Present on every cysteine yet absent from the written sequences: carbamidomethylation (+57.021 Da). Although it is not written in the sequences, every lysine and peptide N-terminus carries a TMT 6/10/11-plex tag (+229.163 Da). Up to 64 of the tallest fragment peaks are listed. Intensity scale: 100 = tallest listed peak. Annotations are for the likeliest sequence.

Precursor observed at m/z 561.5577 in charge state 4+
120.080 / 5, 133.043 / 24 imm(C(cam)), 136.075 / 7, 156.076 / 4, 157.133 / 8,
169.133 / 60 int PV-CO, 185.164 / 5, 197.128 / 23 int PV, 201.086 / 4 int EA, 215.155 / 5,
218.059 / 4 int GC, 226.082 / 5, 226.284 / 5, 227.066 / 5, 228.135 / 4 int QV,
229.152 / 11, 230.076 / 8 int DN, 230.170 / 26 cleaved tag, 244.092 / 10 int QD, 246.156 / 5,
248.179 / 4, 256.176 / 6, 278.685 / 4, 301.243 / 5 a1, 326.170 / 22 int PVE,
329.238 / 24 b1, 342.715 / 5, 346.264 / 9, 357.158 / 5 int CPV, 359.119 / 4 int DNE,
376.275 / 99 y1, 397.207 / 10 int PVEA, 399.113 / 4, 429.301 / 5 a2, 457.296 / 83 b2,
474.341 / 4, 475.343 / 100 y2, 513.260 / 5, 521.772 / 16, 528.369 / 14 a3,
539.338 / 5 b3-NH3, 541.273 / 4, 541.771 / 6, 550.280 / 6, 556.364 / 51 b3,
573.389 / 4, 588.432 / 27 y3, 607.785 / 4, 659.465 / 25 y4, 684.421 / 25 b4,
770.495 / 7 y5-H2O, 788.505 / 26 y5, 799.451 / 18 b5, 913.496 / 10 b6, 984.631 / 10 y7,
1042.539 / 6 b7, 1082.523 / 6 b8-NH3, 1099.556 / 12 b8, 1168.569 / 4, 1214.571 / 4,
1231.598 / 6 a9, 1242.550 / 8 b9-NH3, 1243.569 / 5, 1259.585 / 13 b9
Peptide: VQVQDNEGCPVEALVK, confident, 99%
Monoisotopic mass: 2242.2033 Da
Precursor error: -0.7 ppm
Intensity explained: 83%
Bonds covered: 14 of 15
Protein's organism: Homo sapiens
Precursor neutral mass: 2242.202 Da

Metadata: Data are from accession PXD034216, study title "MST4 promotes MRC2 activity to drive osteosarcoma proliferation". Sample from Homo sapiens. Enzymatic digestion was performed using trypsin. Mass spectrometer Orbitrap Fusion, fragmentation HCD.